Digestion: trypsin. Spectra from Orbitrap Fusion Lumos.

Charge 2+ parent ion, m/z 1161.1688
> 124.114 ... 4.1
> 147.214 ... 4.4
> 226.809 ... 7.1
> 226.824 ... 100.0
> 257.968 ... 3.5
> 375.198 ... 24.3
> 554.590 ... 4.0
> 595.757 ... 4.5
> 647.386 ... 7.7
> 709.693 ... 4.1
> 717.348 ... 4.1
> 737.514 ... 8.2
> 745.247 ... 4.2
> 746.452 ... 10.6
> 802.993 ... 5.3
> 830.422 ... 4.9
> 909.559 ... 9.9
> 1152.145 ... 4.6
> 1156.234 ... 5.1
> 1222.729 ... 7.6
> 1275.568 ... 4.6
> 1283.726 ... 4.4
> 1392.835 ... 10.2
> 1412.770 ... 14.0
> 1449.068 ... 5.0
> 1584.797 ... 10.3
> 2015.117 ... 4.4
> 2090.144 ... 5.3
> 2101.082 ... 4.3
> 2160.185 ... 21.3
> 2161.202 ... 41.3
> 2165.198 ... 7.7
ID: [+304.2071]-K[+304.2071]GDEIAAVVLQVDAER
Assignment confidence: very strong
Runners-up: none
PTMs: a TMTpro tag on the N-terminus and a TMTpro tag on K1
Theoretical neutral mass: 2320.3248 Da
Error: -0.7 ppm
Share of listed intensity explained: 33%
Bonds covered: 8 of 15
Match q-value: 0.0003
Matched peaks: 375.198 -> y3, 717.348 -> y6, 737.514 -> b1, 746.452 -> b9++, 802.993 -> b10++, 830.422 -> y7, 909.559 -> b3, 1152.145 -> parent-H2O++, 1222.729 -> b6, 1283.726 -> y12, 1392.835 -> b8, 1412.770 -> y13, 1584.797 -> y15